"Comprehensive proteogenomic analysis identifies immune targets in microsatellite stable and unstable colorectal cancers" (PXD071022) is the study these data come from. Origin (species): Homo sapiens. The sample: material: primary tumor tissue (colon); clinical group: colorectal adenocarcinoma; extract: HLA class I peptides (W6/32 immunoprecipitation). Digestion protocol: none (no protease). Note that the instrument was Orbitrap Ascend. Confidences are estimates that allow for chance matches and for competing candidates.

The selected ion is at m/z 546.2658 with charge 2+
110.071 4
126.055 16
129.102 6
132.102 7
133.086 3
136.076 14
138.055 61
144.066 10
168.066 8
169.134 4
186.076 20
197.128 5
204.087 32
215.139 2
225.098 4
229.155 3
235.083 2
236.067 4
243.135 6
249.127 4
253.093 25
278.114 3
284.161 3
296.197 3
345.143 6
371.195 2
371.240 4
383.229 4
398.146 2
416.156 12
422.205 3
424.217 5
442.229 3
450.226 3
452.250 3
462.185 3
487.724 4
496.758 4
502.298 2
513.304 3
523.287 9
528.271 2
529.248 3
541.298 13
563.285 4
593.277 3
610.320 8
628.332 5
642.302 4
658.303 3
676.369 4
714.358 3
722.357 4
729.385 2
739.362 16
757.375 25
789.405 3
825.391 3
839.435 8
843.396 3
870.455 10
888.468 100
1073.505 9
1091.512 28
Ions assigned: 249.127 y2 +MV, 563.285 y5 +GKE, 676.369 y6 +L, 839.435 y7 +Y, 253.093 b2 +DH, 416.156 b3 +Y, 529.248 b4 +L, 714.358 b6 +GK, 843.396 b7 +E, 422.205 b7++, 487.724 b8++ +M, 235.083 b2-H2O, 398.146 b3-H2O, 825.391 b7-H2O, 225.098 a2, 110.071 imm(H), 136.076 imm(Y)
Top hit: DHYLGKEMV
Assignment confidence: almost certain
Mods: none
Formula: C48H74N12O15S
Intensity explained: 17%
Cleavages seen: 6 of 8
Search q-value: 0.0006
Protein: Glucose-6-phosphate 1-dehydrogenase (G6PD, P11413)
Protein's organism: Homo sapiens
Neutral mass: 1090.517 Da
Order not fixed by the main ion series: D1-H2, G5-K6